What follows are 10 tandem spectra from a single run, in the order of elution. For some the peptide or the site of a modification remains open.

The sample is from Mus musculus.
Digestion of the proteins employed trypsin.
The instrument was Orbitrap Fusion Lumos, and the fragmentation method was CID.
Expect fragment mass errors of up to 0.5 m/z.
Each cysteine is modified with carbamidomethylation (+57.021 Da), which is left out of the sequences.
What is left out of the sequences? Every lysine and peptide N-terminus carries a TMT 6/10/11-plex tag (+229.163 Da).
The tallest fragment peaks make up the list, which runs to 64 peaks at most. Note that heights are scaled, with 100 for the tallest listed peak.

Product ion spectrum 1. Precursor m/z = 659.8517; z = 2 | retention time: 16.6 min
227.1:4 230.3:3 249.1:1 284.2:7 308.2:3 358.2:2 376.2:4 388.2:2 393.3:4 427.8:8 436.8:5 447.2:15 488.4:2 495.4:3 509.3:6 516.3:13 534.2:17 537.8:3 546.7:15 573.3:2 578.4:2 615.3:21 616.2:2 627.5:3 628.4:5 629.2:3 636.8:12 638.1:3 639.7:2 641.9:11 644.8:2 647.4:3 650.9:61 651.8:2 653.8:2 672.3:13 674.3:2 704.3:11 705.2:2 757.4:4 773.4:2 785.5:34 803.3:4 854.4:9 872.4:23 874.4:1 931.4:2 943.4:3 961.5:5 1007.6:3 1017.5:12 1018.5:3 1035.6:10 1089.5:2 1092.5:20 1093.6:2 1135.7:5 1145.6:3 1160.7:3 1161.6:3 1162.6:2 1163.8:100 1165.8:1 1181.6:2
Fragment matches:
mz,ion
227.1,y2
284.2,y3
447.2,y4
534.2,y5
647.4,y6
704.3,y7
388.2,b2
516.3,b4
615.3,b5
672.3,b6
785.5,b7
872.4,b8
1035.6,b9
1092.5,b10
1163.8,b11
854.4,b8-H2O
1017.5,b9-H2O
1145.6,b11-H2O
757.4,a7
1007.6,a9
1135.7,a11
650.9,precursor-H2O 2+
616.2,b5 13C
705.2,y7 13C
1093.6,b10 13C
Assignment: ASGAVGLSYGAH [near certain, 99%]

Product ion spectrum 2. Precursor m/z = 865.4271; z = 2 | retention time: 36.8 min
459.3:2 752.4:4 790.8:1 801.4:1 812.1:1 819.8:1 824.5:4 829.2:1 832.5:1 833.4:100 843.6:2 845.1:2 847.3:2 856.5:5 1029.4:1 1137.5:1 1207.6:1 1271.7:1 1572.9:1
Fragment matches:
mz,ion
459.3,y4
1029.4,b6
1271.7,b8
856.5,precursor-H2O 2+
Assignment: SM[Oxidation]EYCIIEVNAR [likely, 80%]; alternatively another sequence or form [long shot, 20%]

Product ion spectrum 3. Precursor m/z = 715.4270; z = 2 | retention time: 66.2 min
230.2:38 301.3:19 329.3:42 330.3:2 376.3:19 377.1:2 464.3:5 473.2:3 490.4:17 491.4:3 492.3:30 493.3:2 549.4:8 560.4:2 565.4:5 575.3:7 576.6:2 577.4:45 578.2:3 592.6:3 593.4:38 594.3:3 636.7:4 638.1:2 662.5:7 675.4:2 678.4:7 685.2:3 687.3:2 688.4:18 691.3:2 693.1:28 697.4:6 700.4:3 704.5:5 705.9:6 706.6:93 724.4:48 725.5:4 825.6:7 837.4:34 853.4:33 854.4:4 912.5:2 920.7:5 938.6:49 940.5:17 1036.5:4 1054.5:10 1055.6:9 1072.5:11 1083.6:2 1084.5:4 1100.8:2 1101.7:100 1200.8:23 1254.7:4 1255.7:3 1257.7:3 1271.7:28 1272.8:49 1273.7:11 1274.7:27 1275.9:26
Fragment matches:
mz,ion
376.3,y1
490.4,y2
577.4,y3
724.4,y4
837.4,y5
938.6,y6
1101.7,y7
329.3,b1
492.3,b2
593.4,b3
853.4,b5
940.5,b6
1054.5,b7
473.2,y2-NH3
560.4,y3-NH3
1083.6,y7-H2O
1084.5,y7-NH3
575.3,b3-H2O
688.4,b4-H2O
1036.5,b7-H2O
301.3,a1
464.3,a2
565.4,a3
678.4,a4
825.6,a5
912.5,a6
706.6,precursor-H2O 2+
377.1,y1 13C
491.4,y2 13C
493.3,b2 13C
578.2,y3 13C
594.3,b3 13C
725.5,y4 13C
854.4,b5 13C
Assignment: VYTLFSNK [near certain, 99%]

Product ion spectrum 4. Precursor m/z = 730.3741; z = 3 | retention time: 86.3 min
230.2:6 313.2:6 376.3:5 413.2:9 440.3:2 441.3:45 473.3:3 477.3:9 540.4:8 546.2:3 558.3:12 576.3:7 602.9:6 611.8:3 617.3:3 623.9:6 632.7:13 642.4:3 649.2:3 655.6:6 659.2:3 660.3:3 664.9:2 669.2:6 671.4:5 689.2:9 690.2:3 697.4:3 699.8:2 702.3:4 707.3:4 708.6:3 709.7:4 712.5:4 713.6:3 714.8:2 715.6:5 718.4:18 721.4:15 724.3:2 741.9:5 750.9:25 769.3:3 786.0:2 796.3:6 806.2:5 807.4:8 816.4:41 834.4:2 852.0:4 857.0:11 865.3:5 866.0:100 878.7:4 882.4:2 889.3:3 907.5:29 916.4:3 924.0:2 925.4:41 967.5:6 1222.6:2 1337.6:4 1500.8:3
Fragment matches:
mz,ion
376.3,y1
230.2,y2 2+
558.3,y3
689.2,y4
967.5,y6
632.7,y9 2+
697.4,y10 2+
649.2,b4
796.3,b5
925.4,b6
1222.6,b9
611.8,b9 2+
1337.6,b10
669.2,b10 2+
1500.8,b11
750.9,b11 2+
816.4,b12 2+
866.0,b13 2+
907.5,b14 2+
441.3,y2-H2O
540.4,y3-H2O
671.4,y4-H2O
834.4,y5-H2O
546.2,b8-H2O 2+
602.9,b9-H2O 2+
741.9,b11-H2O 2+
807.4,b12-H2O 2+
857.0,b13-H2O 2+
690.2,y4 13C
Assignment: TSACFEPSLDYMVT[Dehydrated]K [likely, 80%]; alternatively another sequence or form [long shot, 20%]

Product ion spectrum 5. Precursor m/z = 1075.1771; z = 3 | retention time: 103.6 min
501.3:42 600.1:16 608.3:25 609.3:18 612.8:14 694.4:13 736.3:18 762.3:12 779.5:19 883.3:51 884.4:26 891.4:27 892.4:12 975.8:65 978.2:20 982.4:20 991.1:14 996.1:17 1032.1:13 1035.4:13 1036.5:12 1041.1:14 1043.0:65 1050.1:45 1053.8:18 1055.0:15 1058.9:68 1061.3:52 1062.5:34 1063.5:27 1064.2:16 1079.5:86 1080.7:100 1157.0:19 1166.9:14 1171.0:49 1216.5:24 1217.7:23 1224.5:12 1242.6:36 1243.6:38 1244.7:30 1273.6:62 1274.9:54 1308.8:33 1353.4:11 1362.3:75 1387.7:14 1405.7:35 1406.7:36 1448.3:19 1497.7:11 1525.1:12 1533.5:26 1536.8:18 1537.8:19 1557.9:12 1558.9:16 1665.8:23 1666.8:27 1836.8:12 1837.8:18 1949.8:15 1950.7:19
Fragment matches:
mz,ion
608.3,y5
736.3,y6
883.3,y7
982.4,y8
1216.5,y10
1273.6,y11
1557.9,y14
779.5,y14 2+
991.1,y17 2+
1166.9,y20 2+
501.3,b3
762.3,b5
891.4,b6
1242.6,b9
1405.7,b10
1536.8,b11
1665.8,b12
1836.8,b14
1949.8,b15
975.8,b15 2+
1171.0,b19 2+
1525.1,b25 2+
1224.5,b9-H2O
1387.7,b10-H2O
1062.5,b8-NH3 or y9-NH3
1079.5,b8 or y9
884.4,y7 13C
892.4,b6 13C
1406.7,b10 13C
1537.8,b11 13C
1666.8,b12 13C
1950.7,b15 13C
Assignment: VGDFNESTYYMEGNLGHPVFQTQFGR selected as M+1 [long shot, 30%]; alternatively VGDFNESTYYMEGN[Deamidated]LGHPVFQTQFGR [long shot, 15%]; alternatively VGDFNESTYYMEGNLGHPVFQ[Deamidated]TQFGR [long shot, 5%]; alternatively another sequence or form [toss-up, 50%]

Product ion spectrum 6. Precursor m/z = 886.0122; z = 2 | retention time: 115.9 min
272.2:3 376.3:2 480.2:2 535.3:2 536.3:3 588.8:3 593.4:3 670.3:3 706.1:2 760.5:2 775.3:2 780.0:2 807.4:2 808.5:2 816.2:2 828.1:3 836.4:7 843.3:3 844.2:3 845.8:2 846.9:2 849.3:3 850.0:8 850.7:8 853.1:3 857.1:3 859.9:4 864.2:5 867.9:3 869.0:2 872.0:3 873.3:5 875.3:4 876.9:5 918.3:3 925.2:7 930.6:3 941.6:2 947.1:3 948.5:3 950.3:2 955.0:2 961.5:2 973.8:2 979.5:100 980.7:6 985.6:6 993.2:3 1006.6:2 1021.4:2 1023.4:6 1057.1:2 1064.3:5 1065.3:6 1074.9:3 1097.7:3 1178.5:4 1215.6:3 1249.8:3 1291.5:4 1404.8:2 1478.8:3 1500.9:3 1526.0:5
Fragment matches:
mz,ion
480.2,b2
593.4,b3
1006.6,a8
Assignment: HLLLGLASFVEDAR selected as M+1 [long shot, 30%]; alternatively ISASSPRVVGDARAR [long shot, 10%]; alternatively another sequence or form [toss-up, 60%]
The fragments do not clearly separate these candidates.

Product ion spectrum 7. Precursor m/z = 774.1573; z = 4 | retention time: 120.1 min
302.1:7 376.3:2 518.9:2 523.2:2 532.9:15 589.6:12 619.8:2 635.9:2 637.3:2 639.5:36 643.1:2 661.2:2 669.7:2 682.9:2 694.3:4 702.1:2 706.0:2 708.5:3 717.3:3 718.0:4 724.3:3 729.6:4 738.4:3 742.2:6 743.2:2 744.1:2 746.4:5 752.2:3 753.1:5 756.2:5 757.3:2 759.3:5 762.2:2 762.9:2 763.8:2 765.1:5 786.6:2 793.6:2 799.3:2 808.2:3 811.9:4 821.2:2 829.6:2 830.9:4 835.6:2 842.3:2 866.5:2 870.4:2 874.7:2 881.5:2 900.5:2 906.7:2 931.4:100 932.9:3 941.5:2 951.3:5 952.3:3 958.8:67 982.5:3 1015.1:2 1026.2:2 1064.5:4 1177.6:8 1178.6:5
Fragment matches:
mz,ion
302.1,y3
746.4,y5
724.3,y11 2+
830.9,y13 2+
958.8,y16 2+
639.5,y16 3+
951.3,b5
1064.5,b6
532.9,b6 2+
1177.6,b7
589.6,b7 2+
931.4,b20 3+
952.3,b5 13C
1178.6,b7 13C
Assignment: EYWENLLPASGRPFCPSLSKPDA selected as M+1 [very likely, 90%]

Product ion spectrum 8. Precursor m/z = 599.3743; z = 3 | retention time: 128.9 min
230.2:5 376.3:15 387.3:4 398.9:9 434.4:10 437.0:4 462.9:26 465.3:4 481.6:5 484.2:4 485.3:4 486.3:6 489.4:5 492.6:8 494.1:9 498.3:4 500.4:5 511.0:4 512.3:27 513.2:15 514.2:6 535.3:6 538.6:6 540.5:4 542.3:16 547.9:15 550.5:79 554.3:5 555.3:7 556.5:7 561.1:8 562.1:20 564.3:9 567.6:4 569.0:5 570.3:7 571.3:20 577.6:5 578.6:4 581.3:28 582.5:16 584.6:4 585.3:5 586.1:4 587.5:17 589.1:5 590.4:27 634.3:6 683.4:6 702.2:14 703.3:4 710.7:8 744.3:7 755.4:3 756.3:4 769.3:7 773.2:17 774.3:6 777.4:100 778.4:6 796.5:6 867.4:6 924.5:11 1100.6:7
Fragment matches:
mz,ion
376.3,y1
587.5,y3
702.2,y4
773.2,y5
437.0,y6 2+
465.3,y7 2+
570.3,b3
683.4,b4
796.5,b5
398.9,b5 2+
867.4,b6
434.4,b6 2+
924.5,b7
462.9,b7 2+
512.3,b8 2+
547.9,b9 2+
755.4,y5-H2O
756.3,y5-NH3
542.3,a3
703.3,y4 13C
774.3,y5 13C
Assignment: IVQLLAGVADQT[Dehydrated]K [very likely, 85%]; alternatively another sequence or form [long shot, 15%]

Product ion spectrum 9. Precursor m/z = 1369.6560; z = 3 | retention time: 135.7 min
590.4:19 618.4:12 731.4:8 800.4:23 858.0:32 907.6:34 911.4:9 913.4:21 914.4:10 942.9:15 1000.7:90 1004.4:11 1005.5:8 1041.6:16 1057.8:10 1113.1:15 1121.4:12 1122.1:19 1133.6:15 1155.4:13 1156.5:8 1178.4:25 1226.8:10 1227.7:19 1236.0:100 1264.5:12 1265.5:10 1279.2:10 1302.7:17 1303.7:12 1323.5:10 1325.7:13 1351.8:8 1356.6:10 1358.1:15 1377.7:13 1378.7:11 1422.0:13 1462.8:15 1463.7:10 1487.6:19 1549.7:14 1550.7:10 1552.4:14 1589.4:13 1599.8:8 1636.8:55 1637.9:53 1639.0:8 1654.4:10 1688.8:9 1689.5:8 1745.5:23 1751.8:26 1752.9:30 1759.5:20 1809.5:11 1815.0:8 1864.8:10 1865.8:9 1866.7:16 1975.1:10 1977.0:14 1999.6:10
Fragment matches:
mz,ion
618.4,y3
731.4,y4
1004.4,y6
1133.6,y7
1264.5,y8
1377.7,y9
1549.7,y11
1636.8,y12
1751.8,y13
1864.8,y14
1323.5,y21 2+
1654.4,y26 2+
1759.5,y28 2+
800.4,b5
913.4,b6
1041.6,b7
1302.7,b9
1462.8,b10
1599.8,b11
858.0,b12 2+
907.6,b13 2+
942.9,b14 2+
1000.7,b15 2+
1057.8,b16 2+
1122.1,b17 2+
1236.0,b19 2+
1422.0,b23 2+
1487.6,b24 2+
1552.4,b25 2+
1688.8,b27 2+
1745.5,b28 2+
1809.5,b29 2+
1866.7,b30 2+
1815.0,y29-H2O 2+
1113.1,b17-H2O 2+
1356.6,b22-H2O 2+
914.4,b6 13C
1005.5,y6 13C
1265.5,y8 13C
1303.7,b9 13C
1378.7,y9 13C
1463.7,b10 13C
1550.7,y11 13C
1637.9,y12 13C
1752.9,y13 13C
1865.8,y14 13C
Assignment: ACEPIIQNFCHDVADN[Deamidated]QIDSGDLMECLIQNK [likely, 70%]; alternatively ACEPIIQNFCHDVADNQ[Deamidated]IDSGDLMECLIQNK [long shot, 15%]
The peaks do not settle the modification site.

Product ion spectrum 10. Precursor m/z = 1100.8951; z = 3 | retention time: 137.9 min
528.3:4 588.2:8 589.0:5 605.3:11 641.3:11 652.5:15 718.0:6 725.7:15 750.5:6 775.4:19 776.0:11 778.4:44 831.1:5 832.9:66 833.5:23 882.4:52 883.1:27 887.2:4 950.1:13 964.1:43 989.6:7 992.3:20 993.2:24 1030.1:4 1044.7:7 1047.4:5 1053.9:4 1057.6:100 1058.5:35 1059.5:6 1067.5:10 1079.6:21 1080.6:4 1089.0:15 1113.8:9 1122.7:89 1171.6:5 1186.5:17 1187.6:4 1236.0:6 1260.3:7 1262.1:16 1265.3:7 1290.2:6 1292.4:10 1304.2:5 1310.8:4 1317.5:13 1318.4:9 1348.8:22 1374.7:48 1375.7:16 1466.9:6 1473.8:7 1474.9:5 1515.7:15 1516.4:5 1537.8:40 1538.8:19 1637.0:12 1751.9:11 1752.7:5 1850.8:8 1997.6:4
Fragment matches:
mz,ion
605.3,y5
1057.6,y9
1186.5,y10
1317.5,y11
1374.7,y12
1537.8,y13
1751.9,y15
1850.8,y16
1262.1,y21 2+
528.3,b3
641.3,b4
778.4,b5
989.6,b7
652.5,b9 2+
725.7,b10 2+
775.4,b11 2+
832.9,b12 2+
882.4,b13 2+
964.1,b14 2+
992.3,b15 2+
1122.7,b17 2+
1171.6,b18 2+
1292.4,b20 2+
1348.8,b21 2+
1515.7,b24 2+
750.5,a5
1637.0,y14 or a12
1058.5,y9 13C
1187.6,y10 13C
1318.4,y11 13C
1375.7,y12 13C
1538.8,y13 13C
1752.7,y15 13C
Assignment: QLGLHPNWQFVDVYGMEPELLSM[Oxidation]VPR [near certain, 98%]